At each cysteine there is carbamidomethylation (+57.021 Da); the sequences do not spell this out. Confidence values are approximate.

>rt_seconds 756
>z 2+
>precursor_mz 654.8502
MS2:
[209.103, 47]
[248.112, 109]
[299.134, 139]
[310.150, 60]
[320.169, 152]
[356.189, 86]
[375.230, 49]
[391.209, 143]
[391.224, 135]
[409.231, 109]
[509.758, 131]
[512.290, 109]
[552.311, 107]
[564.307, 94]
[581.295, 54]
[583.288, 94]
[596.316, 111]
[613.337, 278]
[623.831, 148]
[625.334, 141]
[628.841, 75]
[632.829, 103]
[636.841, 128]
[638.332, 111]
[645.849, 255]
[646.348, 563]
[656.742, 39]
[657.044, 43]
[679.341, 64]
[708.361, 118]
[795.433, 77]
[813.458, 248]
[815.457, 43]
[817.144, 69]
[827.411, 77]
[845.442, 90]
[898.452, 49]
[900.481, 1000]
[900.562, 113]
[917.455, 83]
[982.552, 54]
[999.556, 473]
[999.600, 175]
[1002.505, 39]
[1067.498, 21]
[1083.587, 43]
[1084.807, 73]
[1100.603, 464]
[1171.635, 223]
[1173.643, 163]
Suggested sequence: HATVSSLTHTVR
Posterior probability: 0.99
Not ruled out: nothing close
Mods: none | Calculated monoisotopic mass: 1307.6946 Da | Precursor mass error: -6.7 ppm | Explained intensity: 57% | Cleavages seen: 9 of 11 | Measured neutral mass: 1307.686 Da | Order not fixed by the main ion series: T10-R12
Fragment matches:
- y3, 375.230
- y4, 512.290
- y5, 613.337
- y7, 813.458
- y8, 900.481
- y9, 999.556
- y10, 1100.603
- y11, 1171.635
- b2, 209.103
- b3, 310.150
- b6, 583.288
- y5-NH3, 596.316
- y7-H2O, 795.433
- y10-NH3, 1083.587
- b4-H2O, 391.209
- parent-H2O++, 645.849
- parent-NH3++, 646.348

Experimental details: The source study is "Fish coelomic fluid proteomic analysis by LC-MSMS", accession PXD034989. Proteins were proteolysed with trypsin. Analysis was carried out on timsTOF Pro.